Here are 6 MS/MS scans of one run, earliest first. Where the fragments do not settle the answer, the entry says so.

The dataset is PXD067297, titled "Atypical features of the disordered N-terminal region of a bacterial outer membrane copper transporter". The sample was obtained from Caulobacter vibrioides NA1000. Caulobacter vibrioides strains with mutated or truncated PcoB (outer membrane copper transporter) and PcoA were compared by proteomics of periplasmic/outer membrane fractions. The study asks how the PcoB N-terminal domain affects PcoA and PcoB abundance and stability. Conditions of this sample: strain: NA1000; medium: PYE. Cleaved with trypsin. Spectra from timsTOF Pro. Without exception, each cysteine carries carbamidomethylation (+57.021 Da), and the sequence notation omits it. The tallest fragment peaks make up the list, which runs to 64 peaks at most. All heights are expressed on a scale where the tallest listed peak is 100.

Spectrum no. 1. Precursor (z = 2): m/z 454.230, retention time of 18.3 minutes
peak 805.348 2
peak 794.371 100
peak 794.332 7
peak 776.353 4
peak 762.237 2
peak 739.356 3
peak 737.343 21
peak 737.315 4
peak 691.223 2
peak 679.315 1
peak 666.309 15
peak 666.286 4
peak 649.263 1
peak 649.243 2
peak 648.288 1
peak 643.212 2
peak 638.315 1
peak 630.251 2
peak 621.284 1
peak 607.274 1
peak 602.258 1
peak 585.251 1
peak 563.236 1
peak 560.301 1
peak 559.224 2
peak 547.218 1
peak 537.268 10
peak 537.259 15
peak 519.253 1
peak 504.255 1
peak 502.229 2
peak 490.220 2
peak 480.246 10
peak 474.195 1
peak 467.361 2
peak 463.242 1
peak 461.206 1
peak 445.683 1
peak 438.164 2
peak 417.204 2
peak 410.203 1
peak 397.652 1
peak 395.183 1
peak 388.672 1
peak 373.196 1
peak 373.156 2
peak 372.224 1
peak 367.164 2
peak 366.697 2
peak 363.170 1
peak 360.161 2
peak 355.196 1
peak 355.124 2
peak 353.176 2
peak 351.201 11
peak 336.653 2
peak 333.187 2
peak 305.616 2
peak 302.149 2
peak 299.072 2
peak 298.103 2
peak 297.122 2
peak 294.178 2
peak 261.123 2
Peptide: LGAEGEGFK (confident, 99%)
PTMs: none | Chemical formula: C40H62N10O14
Fragment assignments:
peak 805.348 2 [none]
peak 794.371 100 [y8+]
peak 794.332 7 [none]
peak 776.353 4 [y8-H2O+]
peak 762.237 2 [none]
peak 739.356 3 [none]
peak 737.343 21 [y7+]
peak 737.315 4 [none]
peak 691.223 2 [none]
peak 679.315 1 [none]
peak 666.309 15 [y6+]
peak 666.286 4 [none]
peak 649.263 1 [none]
peak 649.243 2 [none]
peak 648.288 1 [y6-H2O+]
peak 643.212 2 [none]
peak 638.315 1 [none]
peak 630.251 2 [none]
peak 621.284 1 [none]
peak 607.274 1 [none]
peak 602.258 1 [none]
peak 585.251 1 [none]
peak 563.236 1 [none]
peak 560.301 1 [none]
peak 559.224 2 [none]
peak 547.218 1 [none]
peak 537.268 10 [y5+]
peak 537.259 15 [none]
peak 519.253 1 [y5-H2O+]
peak 504.255 1 [none]
peak 502.229 2 [none]
peak 490.220 2 [none]
peak 480.246 10 [y4+]
peak 474.195 1 [none]
peak 467.361 2 [none]
peak 463.242 1 [none]
peak 461.206 1 [none]
peak 445.683 1 [none]
peak 438.164 2 [none]
peak 417.204 2 [none]
peak 410.203 1 [b5-H2O+]
peak 397.652 1 [none]
peak 395.183 1 [none]
peak 388.672 1 [none]
peak 373.196 1 [none]
peak 373.156 2 [none]
peak 372.224 1 [none]
peak 367.164 2 [none]
peak 366.697 2 [none]
peak 363.170 1 [none]
peak 360.161 2 [none]
peak 355.196 1 [none]
peak 355.124 2 [none]
peak 353.176 2 [b4-H2O+]
peak 351.201 11 [y3+]
peak 336.653 2 [none]
peak 333.187 2 [none]
peak 305.616 2 [none]
peak 302.149 2 [none]
peak 299.072 2 [none]
peak 298.103 2 [none]
peak 297.122 2 [none]
peak 294.178 2 [y2+]
peak 261.123 2 [none]

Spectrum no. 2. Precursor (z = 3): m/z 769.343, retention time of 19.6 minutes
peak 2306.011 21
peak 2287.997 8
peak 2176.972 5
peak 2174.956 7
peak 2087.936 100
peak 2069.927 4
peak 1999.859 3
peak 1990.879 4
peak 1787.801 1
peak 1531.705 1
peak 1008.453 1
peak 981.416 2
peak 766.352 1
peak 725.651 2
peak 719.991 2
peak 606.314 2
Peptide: MSPTTDAAASHEVDASESEAATK (probable, 90%)
PTMs: none | Chemical formula: C92H148N26O41S
Fragment assignments:
peak 2306.011 21 [parent+]
peak 2287.997 8 [none]
peak 2176.972 5 [none]
peak 2174.956 7 [y22+]
peak 2087.936 100 [y21+]
peak 2069.927 4 [y21-H2O+]
peak 1999.859 3 [none]
peak 1990.879 4 [y20+]
peak 1787.801 1 [none]
peak 1531.705 1 [y15+]
peak 1008.453 1 [y10+]
peak 981.416 2 [none]
peak 766.352 1 [y15++]
peak 725.651 2 [none]
peak 719.991 2 [none]
peak 606.314 2 [y6+]

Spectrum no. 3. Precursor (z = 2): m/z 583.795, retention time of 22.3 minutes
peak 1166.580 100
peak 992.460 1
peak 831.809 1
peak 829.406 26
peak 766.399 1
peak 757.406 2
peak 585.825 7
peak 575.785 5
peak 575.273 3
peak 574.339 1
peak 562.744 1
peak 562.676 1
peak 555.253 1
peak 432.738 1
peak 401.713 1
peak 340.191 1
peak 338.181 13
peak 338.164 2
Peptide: RDELLSDYR (probable, 90%)
PTMs: none | Chemical formula: C49H79N15O18
Fragment assignments:
peak 1166.580 100 [parent+]
peak 992.460 1 [b8+]
peak 831.809 1 [none]
peak 829.406 26 [b7+]
peak 766.399 1 [y6+]
peak 757.406 2 [none]
peak 585.825 7 [none]
peak 575.785 5 [none]
peak 575.273 3 [parent-NH3++]
peak 574.339 1 [none]
peak 562.744 1 [none]
peak 562.676 1 [none]
peak 555.253 1 [none]
peak 432.738 1 [none]
peak 401.713 1 [none]
peak 340.191 1 [none]
peak 338.181 13 [y2+]
peak 338.164 2 [none]

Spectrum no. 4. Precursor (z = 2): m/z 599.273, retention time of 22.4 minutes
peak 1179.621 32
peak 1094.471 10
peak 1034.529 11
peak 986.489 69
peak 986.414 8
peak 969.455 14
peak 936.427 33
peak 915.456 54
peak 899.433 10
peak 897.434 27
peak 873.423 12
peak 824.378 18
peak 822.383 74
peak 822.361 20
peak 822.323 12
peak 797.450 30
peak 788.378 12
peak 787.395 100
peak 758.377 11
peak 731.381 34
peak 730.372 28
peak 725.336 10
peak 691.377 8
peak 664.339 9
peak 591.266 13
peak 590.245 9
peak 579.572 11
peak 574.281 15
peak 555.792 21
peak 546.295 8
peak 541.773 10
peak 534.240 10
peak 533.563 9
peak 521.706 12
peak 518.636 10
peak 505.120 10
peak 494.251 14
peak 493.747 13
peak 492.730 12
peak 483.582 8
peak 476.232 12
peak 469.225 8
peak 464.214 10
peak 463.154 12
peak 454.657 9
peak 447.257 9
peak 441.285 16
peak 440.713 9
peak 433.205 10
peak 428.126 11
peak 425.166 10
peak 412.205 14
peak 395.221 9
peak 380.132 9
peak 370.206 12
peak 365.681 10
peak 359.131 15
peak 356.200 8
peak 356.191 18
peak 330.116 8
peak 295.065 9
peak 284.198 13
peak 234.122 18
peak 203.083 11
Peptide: NFNPMM[Oxidation]ATAGK (possible, 55%) or NFNPM[Oxidation]MATAGK (possible, 45%)
The peaks do not settle the modification site.
Fragment assignments (best match):
peak 1179.621 32 [none]
peak 1094.471 10 [none]
peak 1034.529 11 [none]
peak 986.489 69 [none]
peak 986.414 8 [none]
peak 969.455 14 [none]
peak 936.427 33 [y9+]
peak 915.456 54 [none]
peak 899.433 10 [none]
peak 897.434 27 [none]
peak 873.423 12 [none]
peak 824.378 18 [none]
peak 822.383 74 [y8+]
peak 822.361 20 [none]
peak 822.323 12 [b7+]
peak 797.450 30 [none]
peak 788.378 12 [none]
peak 787.395 100 [none]
peak 758.377 11 [none]
peak 731.381 34 [none]
peak 730.372 28 [none]
peak 725.336 10 [y7+]
peak 691.377 8 [none]
peak 664.339 9 [none]
peak 591.266 13 [none]
peak 590.245 9 [none]
peak 579.572 11 [none]
peak 574.281 15 [none]
peak 555.792 21 [none]
peak 546.295 8 [none]
peak 541.773 10 [none]
peak 534.240 10 [none]
peak 533.563 9 [none]
peak 521.706 12 [none]
peak 518.636 10 [none]
peak 505.120 10 [none]
peak 494.251 14 [none]
peak 493.747 13 [none]
peak 492.730 12 [none]
peak 483.582 8 [none]
peak 476.232 12 [none]
peak 469.225 8 [none]
peak 464.214 10 [none]
peak 463.154 12 [none]
peak 454.657 9 [none]
peak 447.257 9 [y5+]
peak 441.285 16 [none]
peak 440.713 9 [none]
peak 433.205 10 [none]
peak 428.126 11 [none]
peak 425.166 10 [none]
peak 412.205 14 [none]
peak 395.221 9 [none]
peak 380.132 9 [none]
peak 370.206 12 [none]
peak 365.681 10 [none]
peak 359.131 15 [b3-NH3+]
peak 356.200 8 [none]
peak 356.191 18 [none]
peak 330.116 8 [none]
peak 295.065 9 [none]
peak 284.198 13 [none]
peak 234.122 18 [a2+]
peak 203.083 11 [none]
Likely co-fragmented peptide: VLAQGPSIEER, 2+, precursor 599.82. Ions: b3+ 284.198, y3+ 433.205, y6+ 730.372, y7+ 787.395, y8+ 915.456, y9+ 986.489

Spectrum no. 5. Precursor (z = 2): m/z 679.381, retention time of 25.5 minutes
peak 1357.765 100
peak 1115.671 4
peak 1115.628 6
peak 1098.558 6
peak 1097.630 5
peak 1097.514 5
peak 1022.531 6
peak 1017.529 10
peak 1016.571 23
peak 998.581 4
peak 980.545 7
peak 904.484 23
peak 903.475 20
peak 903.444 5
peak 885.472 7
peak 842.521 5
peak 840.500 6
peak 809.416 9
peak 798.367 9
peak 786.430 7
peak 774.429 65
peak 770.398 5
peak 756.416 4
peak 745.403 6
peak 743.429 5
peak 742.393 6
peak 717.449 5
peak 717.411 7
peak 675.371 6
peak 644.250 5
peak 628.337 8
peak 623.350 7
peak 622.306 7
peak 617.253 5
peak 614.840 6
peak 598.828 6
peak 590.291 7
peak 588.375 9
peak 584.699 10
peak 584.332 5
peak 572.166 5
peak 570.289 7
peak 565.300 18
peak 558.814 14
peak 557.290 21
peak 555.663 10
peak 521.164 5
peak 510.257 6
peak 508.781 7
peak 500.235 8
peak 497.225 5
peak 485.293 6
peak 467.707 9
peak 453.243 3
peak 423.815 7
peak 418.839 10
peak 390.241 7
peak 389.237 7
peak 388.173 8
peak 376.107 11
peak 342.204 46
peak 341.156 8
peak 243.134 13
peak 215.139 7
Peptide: IEVIEGEAKLEK (confident, 99%)
PTMs: none | Chemical formula: C60H104N14O21
Fragment assignments:
peak 1357.765 100 [parent+]
peak 1115.671 4 [none]
peak 1115.628 6 [y10+]
peak 1098.558 6 [none]
peak 1097.630 5 [y10-H2O+]
peak 1097.514 5 [none]
peak 1022.531 6 [none]
peak 1017.529 10 [none]
peak 1016.571 23 [y9+]
peak 998.581 4 [none]
peak 980.545 7 [none]
peak 904.484 23 [y8+ iso1]
peak 903.475 20 [y8+]
peak 903.444 5 [none]
peak 885.472 7 [y8-H2O+]
peak 842.521 5 [none]
peak 840.500 6 [none]
peak 809.416 9 [none]
peak 798.367 9 [none]
peak 786.430 7 [none]
peak 774.429 65 [y7+]
peak 770.398 5 [b7+]
peak 756.416 4 [y7-H2O+]
peak 745.403 6 [none]
peak 743.429 5 [none]
peak 742.393 6 [a7+]
peak 717.449 5 [none]
peak 717.411 7 [y6+]
peak 675.371 6 [none]
peak 644.250 5 [none]
peak 628.337 8 [none]
peak 623.350 7 [b6-H2O+]
peak 622.306 7 [none]
peak 617.253 5 [none]
peak 614.840 6 [none]
peak 598.828 6 [none]
peak 590.291 7 [none]
peak 588.375 9 [y5+]
peak 584.699 10 [none]
peak 584.332 5 [b5+]
peak 572.166 5 [none]
peak 570.289 7 [none]
peak 565.300 18 [none]
peak 558.814 14 [none]
peak 557.290 21 [none]
peak 555.663 10 [none]
peak 521.164 5 [none]
peak 510.257 6 [none]
peak 508.781 7 [y9++]
peak 500.235 8 [none]
peak 497.225 5 [none]
peak 485.293 6 [none]
peak 467.707 9 [none]
peak 453.243 3 [none]
peak 423.815 7 [none]
peak 418.839 10 [none]
peak 390.241 7 [none]
peak 389.237 7 [y3+]
peak 388.173 8 [none]
peak 376.107 11 [none]
peak 342.204 46 [b3+]
peak 341.156 8 [none]
peak 243.134 13 [b2+]
peak 215.139 7 [a2+]

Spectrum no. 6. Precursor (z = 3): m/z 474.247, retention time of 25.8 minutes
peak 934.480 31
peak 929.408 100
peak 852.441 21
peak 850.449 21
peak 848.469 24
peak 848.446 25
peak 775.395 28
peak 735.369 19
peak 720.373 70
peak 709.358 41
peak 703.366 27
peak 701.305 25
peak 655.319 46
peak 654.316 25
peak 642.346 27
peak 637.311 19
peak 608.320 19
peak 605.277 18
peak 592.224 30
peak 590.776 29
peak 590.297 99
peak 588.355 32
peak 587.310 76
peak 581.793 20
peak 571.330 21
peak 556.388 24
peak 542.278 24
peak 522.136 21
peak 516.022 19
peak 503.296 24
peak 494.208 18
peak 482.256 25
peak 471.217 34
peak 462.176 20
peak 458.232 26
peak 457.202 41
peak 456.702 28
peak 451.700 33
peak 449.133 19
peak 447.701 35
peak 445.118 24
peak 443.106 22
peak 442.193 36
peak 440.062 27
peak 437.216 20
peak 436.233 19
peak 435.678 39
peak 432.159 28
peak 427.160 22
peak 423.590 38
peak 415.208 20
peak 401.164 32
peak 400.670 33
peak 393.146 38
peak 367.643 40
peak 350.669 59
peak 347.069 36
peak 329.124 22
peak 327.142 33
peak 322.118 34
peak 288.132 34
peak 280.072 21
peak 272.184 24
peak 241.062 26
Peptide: AAVPMTFDAAGKNK (probable, 90%)
PTMs: none | Chemical formula: C62H101N17O19S
Fragment assignments:
peak 934.480 31 [y9-NH3+]
peak 929.408 100 [none]
peak 852.441 21 [none]
peak 850.449 21 [y8+]
peak 848.469 24 [none]
peak 848.446 25 [none]
peak 775.395 28 [none]
peak 735.369 19 [none]
peak 720.373 70 [none]
peak 709.358 41 [none]
peak 703.366 27 [y7+]
peak 701.305 25 [none]
peak 655.319 46 [none]
peak 654.316 25 [none]
peak 642.346 27 [none]
peak 637.311 19 [none]
peak 608.320 19 [none]
peak 605.277 18 [none]
peak 592.224 30 [none]
peak 590.776 29 [none]
peak 590.297 99 [y11++]
peak 588.355 32 [y6+]
peak 587.310 76 [none]
peak 581.793 20 [y11-NH3++]
peak 571.330 21 [y6-NH3+]
peak 556.388 24 [none]
peak 542.278 24 [none]
peak 522.136 21 [none]
peak 516.022 19 [none]
peak 503.296 24 [none]
peak 494.208 18 [none]
peak 482.256 25 [none]
peak 471.217 34 [none]
peak 462.176 20 [none]
peak 458.232 26 [none]
peak 457.202 41 [none]
peak 456.702 28 [none]
peak 451.700 33 [none]
peak 449.133 19 [none]
peak 447.701 35 [none]
peak 445.118 24 [none]
peak 443.106 22 [none]
peak 442.193 36 [none]
peak 440.062 27 [none]
peak 437.216 20 [none]
peak 436.233 19 [none]
peak 435.678 39 [none]
peak 432.159 28 [none]
peak 427.160 22 [none]
peak 423.590 38 [none]
peak 415.208 20 [none]
peak 401.164 32 [none]
peak 400.670 33 [none]
peak 393.146 38 [none]
peak 367.643 40 [none]
peak 350.669 59 [none]
peak 347.069 36 [none]
peak 329.124 22 [none]
peak 327.142 33 [none]
peak 322.118 34 [none]
peak 288.132 34 [none]
peak 280.072 21 [none]
peak 272.184 24 [none]
peak 241.062 26 [none]